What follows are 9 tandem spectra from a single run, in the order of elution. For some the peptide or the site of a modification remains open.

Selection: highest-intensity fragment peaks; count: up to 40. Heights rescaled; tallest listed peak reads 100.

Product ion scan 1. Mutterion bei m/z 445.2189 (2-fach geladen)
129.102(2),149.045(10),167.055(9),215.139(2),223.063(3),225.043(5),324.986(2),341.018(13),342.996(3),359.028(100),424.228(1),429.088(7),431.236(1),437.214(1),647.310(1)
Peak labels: y4 (431.24), y6 (647.31), a2 (215.14)
Candidate: ELTDAQGR
Confidence: 0.90
Chemical formula: C35H60N12O15
Intensity explained: 3%

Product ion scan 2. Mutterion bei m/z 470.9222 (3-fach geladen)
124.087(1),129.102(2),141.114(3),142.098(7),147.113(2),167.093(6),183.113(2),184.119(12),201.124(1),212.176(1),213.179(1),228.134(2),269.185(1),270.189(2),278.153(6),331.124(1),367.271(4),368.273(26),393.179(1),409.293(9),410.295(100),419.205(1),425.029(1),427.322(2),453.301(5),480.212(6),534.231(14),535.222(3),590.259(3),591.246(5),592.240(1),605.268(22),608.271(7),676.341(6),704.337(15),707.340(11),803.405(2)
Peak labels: y1 (147.11), y1-H2O (129.10), a2 (201.12)
Candidate: EVLDNLDSHLKK
Confidence: 0.60

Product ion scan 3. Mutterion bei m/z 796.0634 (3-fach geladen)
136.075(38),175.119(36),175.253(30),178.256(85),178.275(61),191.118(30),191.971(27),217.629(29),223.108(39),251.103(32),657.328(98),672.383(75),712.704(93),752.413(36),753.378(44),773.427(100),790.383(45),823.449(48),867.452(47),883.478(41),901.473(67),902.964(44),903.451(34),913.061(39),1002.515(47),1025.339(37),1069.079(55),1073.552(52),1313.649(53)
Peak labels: y1 (175.12), y7 (672.38), y8 (773.43), y10 (901.47), y14 (1313.65), y14^2 (657.33), y18^2 (867.45), y19^2 (902.96), y22^3 (712.70), b2 (251.10), b8 (903.45), b9 (1002.52), b10 (1073.55), y10-H2O (883.48), a2 (223.11), parent-NH3^3 (790.38), immonium Y (136.08)
Candidate: YSPAYAHLVAPGEEGATGAGPSKR
Confidence: 0.90
Chemical formula: C105H160N30O34
Intensity explained: 64%

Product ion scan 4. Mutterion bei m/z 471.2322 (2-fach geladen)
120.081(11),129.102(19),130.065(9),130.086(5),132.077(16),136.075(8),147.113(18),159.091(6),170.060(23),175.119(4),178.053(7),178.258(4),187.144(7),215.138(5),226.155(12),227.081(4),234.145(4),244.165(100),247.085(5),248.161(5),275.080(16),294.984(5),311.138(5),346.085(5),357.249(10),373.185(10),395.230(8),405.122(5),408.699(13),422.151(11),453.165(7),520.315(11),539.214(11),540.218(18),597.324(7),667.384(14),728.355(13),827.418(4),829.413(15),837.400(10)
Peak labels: y1 (147.11), y2 (244.17), y3 (357.25), y4 (520.32), y5 (667.38), y6 (827.42), b2 (275.08), b3 (422.15), y1-H2O (129.10), y1-NH3 (130.09), y2-H2O (226.16), b3-NH3 (405.12), a2 (247.09), internal FY (311.14), immonium F (120.08), immonium Y (136.08)
Candidate: NC[Carbamidomethyl]FYIPK
Confidence: 0.99
Chemical formula: C44H64N10O11S
Intensity explained: 54%

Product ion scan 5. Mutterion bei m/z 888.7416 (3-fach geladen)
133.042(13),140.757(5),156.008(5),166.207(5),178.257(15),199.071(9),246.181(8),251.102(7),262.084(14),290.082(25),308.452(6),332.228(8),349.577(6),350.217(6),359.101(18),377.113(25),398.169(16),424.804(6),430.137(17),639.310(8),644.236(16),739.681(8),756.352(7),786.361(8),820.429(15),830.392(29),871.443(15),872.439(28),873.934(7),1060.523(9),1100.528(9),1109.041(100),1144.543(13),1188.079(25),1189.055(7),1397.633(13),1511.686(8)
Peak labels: y3 (332.23), y7 (820.43), y14^2 (873.93), y18^2 (1060.52), y19^2 (1109.04), y20^2 (1144.54), y21^2 (1188.08), b2 (290.08), b3 (377.11), y19-NH3^2 (1100.53), b3-H2O (359.10), b4-H2O (430.14), a1 (133.04), a2 (262.08)
Candidate: C[Carbamidomethyl]ESAPGC[Carbamidomethyl]GVWQRPMIDNPNYKGK
Confidence: 0.90
Chemical formula: C113H174N34O35S3
Intensity explained: 55%

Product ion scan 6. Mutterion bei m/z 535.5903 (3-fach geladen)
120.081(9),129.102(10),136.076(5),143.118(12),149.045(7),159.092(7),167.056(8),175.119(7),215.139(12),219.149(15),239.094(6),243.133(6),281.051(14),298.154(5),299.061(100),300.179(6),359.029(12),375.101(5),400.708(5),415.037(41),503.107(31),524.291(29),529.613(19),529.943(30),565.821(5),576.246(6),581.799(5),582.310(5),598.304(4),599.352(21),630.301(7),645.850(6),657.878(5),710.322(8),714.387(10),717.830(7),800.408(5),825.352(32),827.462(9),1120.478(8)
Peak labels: y4 (598.30), y8 (1120.48), y10^2 (717.83), y1-H2O (129.10), y5-NH3 (710.32), a2 (143.12), immonium F (120.08), immonium Y (136.08), immonium W (159.09)
Candidate: GLWKFDMEC[Carbamidomethyl]YKK
Confidence: 0.90
Chemical formula: C74H109N17O19S2
Intensity explained: 13%

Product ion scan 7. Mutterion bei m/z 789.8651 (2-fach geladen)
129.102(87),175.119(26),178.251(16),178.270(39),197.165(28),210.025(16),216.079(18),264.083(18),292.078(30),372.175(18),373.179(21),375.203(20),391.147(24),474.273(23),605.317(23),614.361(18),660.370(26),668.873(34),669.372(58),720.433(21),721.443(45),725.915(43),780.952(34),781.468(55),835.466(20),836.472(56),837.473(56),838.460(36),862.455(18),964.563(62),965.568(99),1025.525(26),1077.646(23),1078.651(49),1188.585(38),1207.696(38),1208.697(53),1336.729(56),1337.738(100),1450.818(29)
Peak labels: y1 (175.12), y4 (605.32), y6 (862.46), y7 (1025.53), y8 (1188.59), b2 (292.08), b3 (391.15), a2 (264.08)
Candidate: C[Carbamidomethyl]MVYYKEPFWR
Confidence: 0.90
Chemical formula: C75H103N17O17S2
Intensity explained: 14%

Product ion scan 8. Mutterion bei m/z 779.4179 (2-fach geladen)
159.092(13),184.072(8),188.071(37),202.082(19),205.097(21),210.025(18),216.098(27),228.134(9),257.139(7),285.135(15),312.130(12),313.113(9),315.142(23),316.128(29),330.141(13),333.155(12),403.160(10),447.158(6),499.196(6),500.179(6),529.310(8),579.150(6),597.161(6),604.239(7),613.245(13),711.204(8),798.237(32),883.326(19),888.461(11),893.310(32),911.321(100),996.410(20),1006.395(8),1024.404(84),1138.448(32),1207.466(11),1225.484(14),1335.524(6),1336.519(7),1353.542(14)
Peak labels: y4 (529.31), y7 (888.46)
Candidate: LGLDSLAPFDPKER
Confidence: 0.60

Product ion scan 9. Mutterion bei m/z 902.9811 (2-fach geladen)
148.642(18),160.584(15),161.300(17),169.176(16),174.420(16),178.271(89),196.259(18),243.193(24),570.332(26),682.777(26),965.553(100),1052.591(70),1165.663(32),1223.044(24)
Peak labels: y5 (570.33), y9 (965.55), y10 (1052.59), y11 (1165.66)
Candidate: TDLYFLSPGQLPQGLR
Confidence: 0.90
Chemical formula: C83H129N21O24
Intensity explained: 46%

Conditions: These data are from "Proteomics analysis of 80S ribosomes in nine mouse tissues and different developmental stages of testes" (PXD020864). Sample from Mus musculus. The study profiles the protein composition of 80S monosomes purified from nine adult mouse tissues to look for tissue-specific ribosome heterogeneity. It also profiles testes at 1, 2, 3 and 4 weeks after birth to follow ribosome composition during testis development. Recorded for this sample: material: liver; time: adult; extract: 80S ribosome (monosome) proteins. Proteins were subjected to digestion with trypsin. Acquisition details: instrument Orbitrap Fusion Lumos, fragmentation HCD.